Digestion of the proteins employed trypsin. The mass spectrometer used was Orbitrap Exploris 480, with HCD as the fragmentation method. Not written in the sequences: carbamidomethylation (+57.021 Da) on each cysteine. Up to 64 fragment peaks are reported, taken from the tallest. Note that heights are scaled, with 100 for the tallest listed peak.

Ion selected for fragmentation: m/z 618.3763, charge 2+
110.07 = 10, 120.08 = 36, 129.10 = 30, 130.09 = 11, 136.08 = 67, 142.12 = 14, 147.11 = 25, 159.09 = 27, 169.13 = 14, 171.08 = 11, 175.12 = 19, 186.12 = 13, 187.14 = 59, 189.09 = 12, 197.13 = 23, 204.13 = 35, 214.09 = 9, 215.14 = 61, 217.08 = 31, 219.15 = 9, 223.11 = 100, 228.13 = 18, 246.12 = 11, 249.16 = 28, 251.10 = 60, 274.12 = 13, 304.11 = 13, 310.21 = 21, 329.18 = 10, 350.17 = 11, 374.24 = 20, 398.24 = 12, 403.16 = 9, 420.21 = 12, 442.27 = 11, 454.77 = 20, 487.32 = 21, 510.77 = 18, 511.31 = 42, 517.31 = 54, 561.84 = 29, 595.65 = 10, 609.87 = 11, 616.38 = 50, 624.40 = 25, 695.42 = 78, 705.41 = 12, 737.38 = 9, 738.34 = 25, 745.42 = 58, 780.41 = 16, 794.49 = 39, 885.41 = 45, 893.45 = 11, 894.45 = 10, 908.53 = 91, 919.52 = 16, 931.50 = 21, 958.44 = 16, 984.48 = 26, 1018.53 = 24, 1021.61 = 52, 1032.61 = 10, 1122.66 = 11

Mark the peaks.
- 147.11: y1
- 204.13: y2
- 374.24: y4
- 487.32: y5
- 695.42: y7
- 794.49: y8
- 908.53: y9
- 454.77: y9 2+
- 1021.61: y10
- 511.31: y10 2+
- 1122.66: y11
- 561.84: y11 2+
- 215.14: b2
- 442.27: b4
- 1032.61: b10
- 129.10: y1-H2O
- 130.09: y1-NH3
- 186.12: y2-H2O
- 197.13: b2-H2O
- 310.21: b3-H2O
- 187.14: a2
- 228.13: internal-GLG
- 329.18: internal-TIN
- 398.24: internal-INVA
- 110.07: imm(H)

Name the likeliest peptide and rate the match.
LTINVAHLGLGK (0.99)
Likely co-fragmented peptide: TDSWEVGLTAR/2 at m/z 617.80, with y1 175.12, b2 217.08, b3 304.11, y5 517.31, y6 616.38, y7 745.42, y8 931.50, y9 1018.53